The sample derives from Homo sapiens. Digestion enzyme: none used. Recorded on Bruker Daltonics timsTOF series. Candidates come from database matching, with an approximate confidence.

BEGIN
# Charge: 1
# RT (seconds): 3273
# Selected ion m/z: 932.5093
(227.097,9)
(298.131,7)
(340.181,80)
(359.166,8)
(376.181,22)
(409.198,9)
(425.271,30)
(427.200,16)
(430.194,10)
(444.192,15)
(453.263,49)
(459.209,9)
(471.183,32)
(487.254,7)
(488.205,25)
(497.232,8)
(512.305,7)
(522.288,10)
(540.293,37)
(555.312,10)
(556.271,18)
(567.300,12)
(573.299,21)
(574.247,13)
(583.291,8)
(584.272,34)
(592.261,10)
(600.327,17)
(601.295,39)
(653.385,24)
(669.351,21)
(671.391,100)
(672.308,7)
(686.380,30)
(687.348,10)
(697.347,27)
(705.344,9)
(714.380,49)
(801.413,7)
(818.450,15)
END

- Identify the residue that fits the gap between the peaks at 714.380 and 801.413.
  The distance between the peaks is 87.033, which fits the residue mass of serine (S), 87.032.

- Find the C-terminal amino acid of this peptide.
  L/I, that is, leucine or isoleucine.

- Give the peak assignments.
  671.391: y6; 818.450: y7 +F; 359.166: b3 +NFP; 488.205: b4 +E; 601.295: b5 +L; 714.380: b6 +L; 801.413: b7 +S; 653.385: y6-H2O; 471.183: b4-NH3; 583.291: b5-H2O; 584.272: b5-NH3; 697.347: b6-NH3; 573.299: a5; 686.380: a6; 227.097: int PE; 340.181: int PEL; 453.263: int PELL; 487.254: int FPEL; 540.293: int PELLS

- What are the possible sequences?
  NFPELLSL - almost certain

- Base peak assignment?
  m/z 671.391 represents y6, namely the last 6 residues (PELLSL), charge 1+.